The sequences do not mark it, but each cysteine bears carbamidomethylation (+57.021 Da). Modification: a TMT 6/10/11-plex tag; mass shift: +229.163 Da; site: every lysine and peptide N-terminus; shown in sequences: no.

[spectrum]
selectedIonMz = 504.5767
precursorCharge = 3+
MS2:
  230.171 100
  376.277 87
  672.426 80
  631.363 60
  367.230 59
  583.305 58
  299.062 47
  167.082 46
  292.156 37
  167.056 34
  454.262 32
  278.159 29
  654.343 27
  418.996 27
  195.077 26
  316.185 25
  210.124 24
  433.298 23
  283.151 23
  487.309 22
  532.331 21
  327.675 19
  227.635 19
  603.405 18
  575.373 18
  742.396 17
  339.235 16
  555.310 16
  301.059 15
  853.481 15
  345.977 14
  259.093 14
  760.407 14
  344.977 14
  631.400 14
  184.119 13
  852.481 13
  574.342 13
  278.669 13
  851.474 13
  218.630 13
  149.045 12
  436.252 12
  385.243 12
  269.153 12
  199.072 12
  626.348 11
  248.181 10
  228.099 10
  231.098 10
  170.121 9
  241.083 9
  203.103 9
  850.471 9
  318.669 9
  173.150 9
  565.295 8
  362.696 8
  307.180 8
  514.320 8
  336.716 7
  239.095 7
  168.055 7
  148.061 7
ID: HSEAEGS(+79.97)EK, probability 0.99
Modified residues: phosphorylation on S7
Theoretical neutral mass: 1510.7070 Da
Error: +0.8 ppm
Bond coverage: 5 of 8
Species: Mus musculus
Measured neutral mass: 1510.708 Da
Order not shown by the fragments: E5-E8
Marked peaks:
m/z 184.119: b1++
m/z 218.630: b2-H2O++
m/z 227.635: b2++
m/z 230.171: whole tag
m/z 283.151: b3-H2O++
m/z 292.156: b3++
m/z 316.185: y4-H3PO4++
m/z 318.669: b4-H2O++
m/z 327.675: b4++
m/z 339.235: a1+
m/z 367.230: b1+
m/z 376.277: y1+
m/z 436.252: b2-H2O+
m/z 454.262: b2+
m/z 487.309: y2-H2O+
m/z 555.310: a3+
m/z 565.295: b3-H2O+
m/z 574.342: y3-H3PO4+
m/z 583.305: b3+
m/z 626.348: a4+
m/z 631.363: y4-H3PO4+
m/z 654.343: b4+
m/z 760.407: y5-H3PO4+

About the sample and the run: Species: Mus musculus. Sample conditions: strain: C57BL/6J; material: pancreatic islets.